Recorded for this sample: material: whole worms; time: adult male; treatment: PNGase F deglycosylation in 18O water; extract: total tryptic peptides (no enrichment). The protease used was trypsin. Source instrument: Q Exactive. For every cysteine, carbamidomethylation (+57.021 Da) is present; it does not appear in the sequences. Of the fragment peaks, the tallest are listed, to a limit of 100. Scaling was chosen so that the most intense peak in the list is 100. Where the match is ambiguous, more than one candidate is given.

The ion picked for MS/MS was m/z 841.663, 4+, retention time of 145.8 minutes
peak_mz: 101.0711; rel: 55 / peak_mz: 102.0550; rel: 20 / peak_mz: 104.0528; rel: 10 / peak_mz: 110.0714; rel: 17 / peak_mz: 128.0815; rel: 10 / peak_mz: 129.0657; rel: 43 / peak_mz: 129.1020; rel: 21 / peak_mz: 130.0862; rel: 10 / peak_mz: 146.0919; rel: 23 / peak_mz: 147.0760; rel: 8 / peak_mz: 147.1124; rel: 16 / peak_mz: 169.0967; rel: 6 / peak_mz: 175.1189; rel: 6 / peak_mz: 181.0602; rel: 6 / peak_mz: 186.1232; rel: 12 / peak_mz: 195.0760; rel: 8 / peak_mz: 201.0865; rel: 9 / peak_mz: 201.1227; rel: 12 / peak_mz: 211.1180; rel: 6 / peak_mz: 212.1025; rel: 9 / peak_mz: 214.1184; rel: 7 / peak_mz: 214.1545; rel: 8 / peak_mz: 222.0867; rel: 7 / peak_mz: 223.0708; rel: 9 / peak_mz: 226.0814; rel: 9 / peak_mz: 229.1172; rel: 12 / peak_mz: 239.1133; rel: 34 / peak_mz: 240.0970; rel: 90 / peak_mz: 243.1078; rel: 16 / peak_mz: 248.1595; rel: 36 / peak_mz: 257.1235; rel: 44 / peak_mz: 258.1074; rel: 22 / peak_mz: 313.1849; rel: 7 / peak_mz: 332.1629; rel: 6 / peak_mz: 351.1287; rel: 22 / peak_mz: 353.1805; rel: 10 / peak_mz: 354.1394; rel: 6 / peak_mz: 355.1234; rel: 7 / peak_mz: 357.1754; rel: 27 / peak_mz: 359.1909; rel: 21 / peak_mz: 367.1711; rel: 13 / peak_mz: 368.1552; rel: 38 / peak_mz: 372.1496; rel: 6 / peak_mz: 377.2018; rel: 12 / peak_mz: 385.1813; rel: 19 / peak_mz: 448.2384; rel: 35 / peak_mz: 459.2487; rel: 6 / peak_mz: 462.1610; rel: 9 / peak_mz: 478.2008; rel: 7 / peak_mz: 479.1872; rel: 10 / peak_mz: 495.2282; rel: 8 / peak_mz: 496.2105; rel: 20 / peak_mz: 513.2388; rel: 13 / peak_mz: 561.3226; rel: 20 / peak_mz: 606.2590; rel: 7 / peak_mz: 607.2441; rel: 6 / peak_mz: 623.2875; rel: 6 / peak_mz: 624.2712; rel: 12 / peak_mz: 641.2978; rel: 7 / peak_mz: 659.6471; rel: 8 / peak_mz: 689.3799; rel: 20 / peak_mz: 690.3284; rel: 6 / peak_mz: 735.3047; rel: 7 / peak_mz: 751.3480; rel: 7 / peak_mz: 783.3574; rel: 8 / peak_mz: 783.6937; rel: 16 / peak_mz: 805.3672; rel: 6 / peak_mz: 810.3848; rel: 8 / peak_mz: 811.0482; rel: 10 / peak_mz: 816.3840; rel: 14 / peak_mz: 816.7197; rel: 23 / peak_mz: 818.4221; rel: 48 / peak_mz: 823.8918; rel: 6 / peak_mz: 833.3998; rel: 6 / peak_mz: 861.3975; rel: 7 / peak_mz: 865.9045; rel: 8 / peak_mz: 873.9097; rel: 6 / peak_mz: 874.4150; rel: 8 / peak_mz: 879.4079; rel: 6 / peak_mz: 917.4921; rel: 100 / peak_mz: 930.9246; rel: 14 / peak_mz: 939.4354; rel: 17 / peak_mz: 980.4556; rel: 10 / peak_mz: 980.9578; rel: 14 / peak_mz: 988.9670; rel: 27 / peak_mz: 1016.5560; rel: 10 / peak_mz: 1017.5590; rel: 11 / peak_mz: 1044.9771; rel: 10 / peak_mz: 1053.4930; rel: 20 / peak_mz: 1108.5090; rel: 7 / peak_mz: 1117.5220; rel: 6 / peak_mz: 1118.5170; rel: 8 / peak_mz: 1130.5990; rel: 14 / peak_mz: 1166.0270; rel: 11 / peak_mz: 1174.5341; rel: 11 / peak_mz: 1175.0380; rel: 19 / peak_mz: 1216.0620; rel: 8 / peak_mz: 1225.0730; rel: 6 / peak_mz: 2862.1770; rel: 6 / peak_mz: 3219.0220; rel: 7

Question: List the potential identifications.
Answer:
1) QQQQQQQQQQQHVTMVEQNVVEQIAETK 0.99

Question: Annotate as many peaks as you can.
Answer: 917.4921: y8, 240.0970: b2-NH3, 101.0711: a1, 818.4221: y7, 257.1235: b2, 368.1552: b3-NH3, 248.1595: y2, 448.2384: y4, 239.1133: b2-H2O, 357.1754: int VEQ, 988.9670: b16^2, 258.1074: int EQ, 129.1020: y1-H2O, 359.1909: y3-H2O, 1053.4930: b17^2, 689.3799: y6, 561.3226: y5, 102.0550: imm(E), 496.2105: b4-NH3, 1175.0380: b19^2 M+1, 385.1813: b3, 110.0714: imm(H), 939.4354: b15^2, 243.1078: int QN, 147.1124: y1, 930.9246: b15-NH3^2, 980.9578: b16-NH3^2 M+1, 1130.5990: y10, 513.2388: b4, 367.1711: b3-H2O, 201.1227: int VT, 377.2018: y3, 624.2712: b5-NH3, 229.1172: int VE, 186.1232: int NV-CO, 1166.0270: b19-NH3^2, 1174.5341: b19^2, 1017.5590: y9 M+1, 1016.5560: y9, 1044.9771: b17-NH3^2, 980.4556: b16-NH3^2, 104.0528: imm(M), 130.0862: y1-NH3, 201.0865: int AE, 495.2282: b4-H2O, 874.4150: b14^2 M+1, 313.1849: int NVV, 751.3480: b6-H2O, 214.1184: int NV, 641.2978: b5, 1108.5090: b18-H2O^2, 879.4079: b7-H2O, 623.2875: b5-H2O, 459.2487: y8^2, 1117.5220: b18^2, 354.1394: int EQN-H2O, 873.9097: b14^2, 332.1629: int VTM, 372.1496: int EQN

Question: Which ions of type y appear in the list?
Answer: y1, y2, y3, y4, y5, y6, y7, y8, y9 and y10.

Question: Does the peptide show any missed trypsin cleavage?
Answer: None present.

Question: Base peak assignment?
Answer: m/z 917.4921 represents y8, namely the last 8 residues (VEQIAETK), charge 1+.

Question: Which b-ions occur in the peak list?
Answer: b2, b3, b4, b5, b14, b15, b16, b17, b18 and b19.